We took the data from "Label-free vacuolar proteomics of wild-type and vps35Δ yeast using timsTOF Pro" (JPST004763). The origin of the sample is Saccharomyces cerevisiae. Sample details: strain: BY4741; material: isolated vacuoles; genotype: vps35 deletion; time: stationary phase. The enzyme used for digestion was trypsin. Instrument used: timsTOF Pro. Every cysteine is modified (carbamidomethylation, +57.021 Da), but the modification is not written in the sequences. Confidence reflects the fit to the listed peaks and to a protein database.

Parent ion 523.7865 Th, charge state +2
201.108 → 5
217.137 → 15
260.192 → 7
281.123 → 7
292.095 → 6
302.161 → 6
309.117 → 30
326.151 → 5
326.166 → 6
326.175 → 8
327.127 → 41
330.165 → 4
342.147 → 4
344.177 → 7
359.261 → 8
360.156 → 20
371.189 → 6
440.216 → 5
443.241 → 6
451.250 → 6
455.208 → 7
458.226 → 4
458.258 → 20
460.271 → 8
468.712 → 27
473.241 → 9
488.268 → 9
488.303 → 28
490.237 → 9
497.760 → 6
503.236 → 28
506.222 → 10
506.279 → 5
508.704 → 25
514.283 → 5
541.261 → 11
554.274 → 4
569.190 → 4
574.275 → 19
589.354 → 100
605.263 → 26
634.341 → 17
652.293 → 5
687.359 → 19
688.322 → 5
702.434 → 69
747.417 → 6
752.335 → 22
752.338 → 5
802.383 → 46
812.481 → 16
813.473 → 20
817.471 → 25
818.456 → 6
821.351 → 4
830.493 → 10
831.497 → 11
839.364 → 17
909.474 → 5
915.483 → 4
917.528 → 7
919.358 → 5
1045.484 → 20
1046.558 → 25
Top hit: ESQLTEVLK
P(correct): 0.99
Also possible: none in contention
Formula: C45H79N11O17; Error: -6.8 ppm; Matched intensity: 38%; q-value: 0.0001; Protein match: Kinesin-related protein SMY1 (SMY1, P32364); Taxon: Saccharomyces cerevisiae; Neutral mass: 1045.558 Da
Fragment assignments: 260.19 (y2) | 359.26 (y3) | 488.30 (y4) | 589.35 (y5) | 702.43 (y6) | 830.49 (y7) | 917.53 (y8) | 458.23 (b4) | 688.32 (b6) | 812.48 (y7-H2O) | 813.47 (y7-NH3) | 327.13 (b3-H2O) | 440.22 (b4-H2O) | 541.26 (b5-H2O) | 330.17 (internal-TEV) | 344.18 (internal-LTE) | 831.50 (y7 isotope)
Further peaks fit a co-eluting peptide: MIDLAPACR (2+), giving 360.16 (b3) | 473.24 (b4) | 503.24 (y4) | 574.28 (y5) | 687.36 (y6) | 802.38 (y7)